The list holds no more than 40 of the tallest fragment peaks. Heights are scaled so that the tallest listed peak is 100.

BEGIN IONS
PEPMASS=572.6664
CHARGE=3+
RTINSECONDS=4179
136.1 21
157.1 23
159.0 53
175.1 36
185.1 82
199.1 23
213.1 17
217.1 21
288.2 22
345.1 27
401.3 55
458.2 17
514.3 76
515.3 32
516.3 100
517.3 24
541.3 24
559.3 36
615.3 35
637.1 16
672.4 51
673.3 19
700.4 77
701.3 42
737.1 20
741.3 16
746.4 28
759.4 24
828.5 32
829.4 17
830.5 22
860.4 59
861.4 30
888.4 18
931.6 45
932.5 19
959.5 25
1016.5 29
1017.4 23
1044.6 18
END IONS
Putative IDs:
- RSLTTLSEQWIILR (prob. 0.99)
Modifications: none
Calculated monoisotopic mass: 1714.9730 Da
Mass error: +2.5 ppm
Intensity explained: 55%
Bonds covered: 11 of 13
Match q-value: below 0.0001
From protein: Midasin (MDN1, Q9NU22)
Protein's organism: Homo sapiens
Measured neutral mass: 1714.977 Da
Order taken from the database: R1-S2, L3-T4
Peak annotations: 157.1 -> y1-H2O+, 159.0 -> imm(W), 175.1 -> y1+, 288.2 -> y2+, 401.3 -> y3+, 458.2 -> b4+, 514.3 -> y4+, 515.3 -> y4+ iso1, 541.3 -> b5-H2O+, 559.3 -> b5+, 672.4 -> b6+, 673.3 -> b6+ iso1, 700.4 -> y5+, 701.3 -> y5+ iso1, 737.1 -> y12++, 759.4 -> b7+, 828.5 -> y6+, 829.4 -> y6+ iso1, 888.4 -> b8+, 1016.5 -> b9+, 1017.4 -> b9+ iso1, 1044.6 -> y8+

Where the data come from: Source organism: Homo sapiens. The sample: strain: HEK; material: cell lysate; extract: GFP-Trap immunoprecipitation, on-bead trypsin/LysC digest; time: 2 days after transfection. Enzyme: trypsin. MS/MS on Orbitrap Fusion, fragmentation by HCD. MS2 resolution: low (0.5 m/z tolerance).